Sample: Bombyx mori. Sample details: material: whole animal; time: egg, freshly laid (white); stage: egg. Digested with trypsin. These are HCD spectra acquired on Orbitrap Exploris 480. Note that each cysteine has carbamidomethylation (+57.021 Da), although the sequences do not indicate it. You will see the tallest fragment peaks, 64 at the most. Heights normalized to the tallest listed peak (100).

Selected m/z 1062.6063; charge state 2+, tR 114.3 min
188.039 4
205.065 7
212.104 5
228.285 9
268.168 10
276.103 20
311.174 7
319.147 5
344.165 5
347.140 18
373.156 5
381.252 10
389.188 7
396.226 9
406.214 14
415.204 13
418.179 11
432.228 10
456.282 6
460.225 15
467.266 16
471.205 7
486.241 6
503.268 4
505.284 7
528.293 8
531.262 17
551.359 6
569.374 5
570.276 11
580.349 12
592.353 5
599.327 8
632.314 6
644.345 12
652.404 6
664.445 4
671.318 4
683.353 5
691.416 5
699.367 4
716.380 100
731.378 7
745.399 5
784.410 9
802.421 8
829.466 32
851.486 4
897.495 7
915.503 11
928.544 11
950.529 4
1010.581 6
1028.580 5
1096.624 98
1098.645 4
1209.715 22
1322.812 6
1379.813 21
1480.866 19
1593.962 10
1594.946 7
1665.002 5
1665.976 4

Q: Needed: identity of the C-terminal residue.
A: Lysine, symbol K.

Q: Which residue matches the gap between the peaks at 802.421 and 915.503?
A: Peak-to-peak difference 113.082; matches leucine or isoleucine (L/I), residue mass 113.084.

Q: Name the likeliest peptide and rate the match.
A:
- GM(ox)AALALTGLLPAVLPNVCVK: 0.99

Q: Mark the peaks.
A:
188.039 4 n/a
205.065 7 b2
212.104 5 b3-CH4SO
228.285 9 n/a
268.168 10 internal PAV
276.103 20 b3
311.174 7 internal PNV
319.147 5 a4
344.165 5 n/a
347.140 18 b4
373.156 5 n/a
381.252 10 internal GLLP
389.188 7 y3-NH3
396.226 9 b5-CH4SO
406.214 14 y3
415.204 13 n/a
418.179 11 n/a
432.228 10 a5
456.282 6 n/a
460.225 15 b5
467.266 16 b6-CH4SO
471.205 7 internal PNVC
486.241 6 n/a
503.268 4 a6
505.284 7 y4
528.293 8 n/a
531.262 17 b6
551.359 6 n/a
569.374 5 n/a
570.276 11 internal PNVCV
580.349 12 b7-CH4SO
592.353 5 internal PAVLPN
599.327 8 n/a
632.314 6 n/a
644.345 12 b7
652.404 6 n/a
664.445 4 n/a
671.318 4 n/a
683.353 5 n/a
691.416 5 n/a
699.367 4 n/a
716.380 100 y6
731.378 7 n/a
745.399 5 b8
784.410 9 b9-H2O
802.421 8 b9
829.466 32 y7
851.486 4 n/a
897.495 7 b10-H2O
915.503 11 b10
928.544 11 y8
950.529 4 n/a
1010.581 6 b11-H2O
1028.580 5 b11
1096.624 98 y10
1098.645 4 n/a
1209.715 22 y11
1322.812 6 n/a
1379.813 21 y13
1480.866 19 y14
1593.962 10 y15
1594.946 7 n/a
1665.002 5 y16
1665.976 4 n/a

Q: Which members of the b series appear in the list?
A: b2, b3, b4, b5, b6, b7, b8, b9, b10 and b11.

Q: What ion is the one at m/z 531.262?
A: The ion b6 accounts for m/z 531.262: the first 6 residues (GMAALA), charge 1+.

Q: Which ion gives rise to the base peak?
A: m/z 716.380 is labelled y6, which refers to the last 6 residues (PNVCVK), charge 1+.

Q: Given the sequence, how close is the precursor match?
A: Calculated m/z 1062.5996 implies an error of +6.3 ppm.